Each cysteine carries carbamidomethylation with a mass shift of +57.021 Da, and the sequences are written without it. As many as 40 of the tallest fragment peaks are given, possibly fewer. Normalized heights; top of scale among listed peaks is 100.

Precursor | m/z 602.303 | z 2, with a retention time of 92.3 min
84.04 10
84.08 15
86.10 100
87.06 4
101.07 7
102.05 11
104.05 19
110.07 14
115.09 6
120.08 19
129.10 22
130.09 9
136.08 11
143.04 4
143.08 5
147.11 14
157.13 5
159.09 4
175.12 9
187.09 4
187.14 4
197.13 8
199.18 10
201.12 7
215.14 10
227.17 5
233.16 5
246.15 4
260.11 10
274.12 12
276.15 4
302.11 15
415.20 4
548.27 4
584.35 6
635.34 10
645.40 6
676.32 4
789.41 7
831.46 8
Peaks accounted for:
m/z 84.04: immonium Q-NH3
m/z 84.08: immonium K-NH3
m/z 86.10: immonium L/I
m/z 87.06: immonium N
m/z 101.07: immonium Q
m/z 129.10: y1-H2O
m/z 130.09: y1-NH3
m/z 147.11: y1
m/z 159.09: immonium W
m/z 274.12: a2
m/z 302.11: b2
m/z 415.20: b3
m/z 548.27: y5
m/z 676.32: y6
m/z 789.41: y7
Likeliest peptide: DWLLQTANDK
Estimated confidence: 99%
Next best: none close
Mods: none; Molecular formula: C53H82N14O18; Calculated monoisotopic mass: 1202.5932 Da; Share of listed intensity explained: 53%; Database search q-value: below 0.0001; Protein: Glucose-6-phosphate isomerase (GPI, A0A671TGH4); Species: Sparus aurata; Measured neutral mass: 1202.591 Da; Residues the ladder does not order: D1-W2, T6-D9

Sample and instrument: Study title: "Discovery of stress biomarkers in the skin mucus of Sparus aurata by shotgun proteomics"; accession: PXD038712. The sample was obtained from Sparus aurata. Recorded for this sample: material: skin mucus; treatment: repeated net-handling. Digestion: trypsin. Measurements were performed with Q Exactive as the instrument.